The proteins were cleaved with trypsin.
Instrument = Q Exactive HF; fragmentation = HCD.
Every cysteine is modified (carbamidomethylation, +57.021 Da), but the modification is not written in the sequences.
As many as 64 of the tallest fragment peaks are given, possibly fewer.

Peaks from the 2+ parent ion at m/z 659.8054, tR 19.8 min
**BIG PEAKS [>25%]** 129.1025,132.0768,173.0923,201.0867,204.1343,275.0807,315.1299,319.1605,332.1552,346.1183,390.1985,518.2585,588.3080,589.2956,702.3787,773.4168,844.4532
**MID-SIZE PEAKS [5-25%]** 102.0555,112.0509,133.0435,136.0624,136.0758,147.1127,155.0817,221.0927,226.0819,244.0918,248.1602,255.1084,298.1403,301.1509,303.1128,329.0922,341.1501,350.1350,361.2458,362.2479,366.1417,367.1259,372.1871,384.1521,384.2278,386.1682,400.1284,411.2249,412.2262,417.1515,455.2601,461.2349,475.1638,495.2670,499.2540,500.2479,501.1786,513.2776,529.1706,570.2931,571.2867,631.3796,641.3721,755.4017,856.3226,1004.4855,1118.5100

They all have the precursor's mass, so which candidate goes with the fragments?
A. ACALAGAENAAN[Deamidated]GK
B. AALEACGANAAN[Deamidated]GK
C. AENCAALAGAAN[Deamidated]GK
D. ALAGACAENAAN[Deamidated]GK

The answer is C. Matches (b and y ions) = 6 for A, 5 for B, 14 for C and 6 for D.

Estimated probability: 99%
Fragment annotation:
- 147.1127: y1
- 204.1343: y2
- 319.1605: y3
- 390.1985: y4
- 461.2349: y5
- 518.2585: y6
- 589.2956: y7
- 702.3787: y8
- 773.4168: y9
- 844.4532: y10
- 1004.4855: y11
- 201.0867: b2
- 315.1299: b3
- 475.1638: b4
- 129.1025: y1-H2O
- 301.1509: y3-H2O
- 372.1871: y4-H2O
- 529.1706: b5-NH3
- 173.0923: a2
- 226.0819: internal EN-H2O
- 244.0918: internal EN
- 275.0807: internal NC
- 303.1128: internal CAA
- 346.1183: internal NCA
- 102.0555: imm(E)
- 133.0435: imm(C(cam))